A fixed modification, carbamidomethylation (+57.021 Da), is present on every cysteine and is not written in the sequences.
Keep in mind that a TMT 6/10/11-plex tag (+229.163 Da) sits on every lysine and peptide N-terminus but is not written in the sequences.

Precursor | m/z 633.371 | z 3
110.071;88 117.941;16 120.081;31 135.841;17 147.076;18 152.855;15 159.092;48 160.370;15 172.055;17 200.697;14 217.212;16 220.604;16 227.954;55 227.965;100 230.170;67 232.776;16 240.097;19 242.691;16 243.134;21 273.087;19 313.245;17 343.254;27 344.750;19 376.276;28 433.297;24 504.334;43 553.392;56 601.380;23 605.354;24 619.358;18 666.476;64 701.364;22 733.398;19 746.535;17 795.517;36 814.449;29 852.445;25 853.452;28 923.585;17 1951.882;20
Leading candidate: LPILEQELNDAGK
Confidence: high
Lower-ranked matches: none close
PTMs: only the fixed ones
Theoretical neutral mass: 1897.0926 Da
Matched intensity: 34%
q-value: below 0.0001
Precursor neutral mass: 1897.091 Da
Fragment ions: {"tag ion": 230.170, "b(4)": 666.476, "b(3)": 553.392, "y(3)": 504.334, "b(5)": 795.517, "y(1)": 376.276, "b(1)": 343.254, "y(2)": 433.297, "y(5)": 733.398, "y(4)": 619.358, "b(6)": 923.585}

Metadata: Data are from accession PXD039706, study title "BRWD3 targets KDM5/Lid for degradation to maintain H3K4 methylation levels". Sample species: Drosophila melanogaster. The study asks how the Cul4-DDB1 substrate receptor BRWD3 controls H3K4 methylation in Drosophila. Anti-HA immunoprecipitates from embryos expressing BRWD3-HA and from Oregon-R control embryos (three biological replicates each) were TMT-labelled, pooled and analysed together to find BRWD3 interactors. Recorded for this sample: material: embryos; time: 18-24 h after egg laying; extract: anti-HA immunoprecipitation; mixed conditions: BRWD3-HA IP and Oregon-R control IP, 3 replicates each. Digested with trypsin. Instrument and fragmentation method: Orbitrap Fusion, HCD.